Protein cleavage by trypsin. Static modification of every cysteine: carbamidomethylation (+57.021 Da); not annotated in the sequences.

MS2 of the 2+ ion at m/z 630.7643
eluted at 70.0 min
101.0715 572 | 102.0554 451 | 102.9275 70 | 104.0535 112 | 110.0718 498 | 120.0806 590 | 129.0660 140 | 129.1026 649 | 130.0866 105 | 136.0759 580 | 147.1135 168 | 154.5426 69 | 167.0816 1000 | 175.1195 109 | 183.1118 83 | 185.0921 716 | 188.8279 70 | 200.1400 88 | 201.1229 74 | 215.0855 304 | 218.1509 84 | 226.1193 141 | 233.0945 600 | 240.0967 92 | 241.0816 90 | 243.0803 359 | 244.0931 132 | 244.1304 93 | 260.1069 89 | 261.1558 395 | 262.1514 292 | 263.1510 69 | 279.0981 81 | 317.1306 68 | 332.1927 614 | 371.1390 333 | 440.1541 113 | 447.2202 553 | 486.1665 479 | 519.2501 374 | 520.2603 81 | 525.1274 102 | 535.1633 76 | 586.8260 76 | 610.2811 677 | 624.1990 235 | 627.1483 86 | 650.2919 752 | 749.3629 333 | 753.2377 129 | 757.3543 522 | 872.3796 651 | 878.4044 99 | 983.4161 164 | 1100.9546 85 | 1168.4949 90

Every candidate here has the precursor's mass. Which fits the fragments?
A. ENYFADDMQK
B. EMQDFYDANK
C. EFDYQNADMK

Answer: B, EMQDFYDANK. Series b and y, matched ions: 2 for A, 7 for B and 1 for C.

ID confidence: 99%
Matched peaks:
m/z 610.2811: y5
m/z 872.3796: y7
m/z 129.1026: y1-H2O
m/z 332.1927: y3
m/z 233.0945: a2
m/z 120.0806: imm. F
m/z 136.0759: imm. Y
m/z 101.0715: imm. Q
m/z 447.2202: y4
m/z 757.3543: y6
m/z 486.1665: b4-H2O
m/z 102.0554: a1
m/z 261.1558: y2
m/z 243.0803: b2-H2O
m/z 371.1390: b3-H2O
m/z 147.1135: y1
m/z 983.4161: y8-NH3
m/z 244.0931: internal-QD
m/z 104.0535: imm. M
m/z 130.0866: y1-NH3
m/z 244.1304: y2-NH3
m/z 260.1069: internal-MQ
m/z 279.0981: internal-YD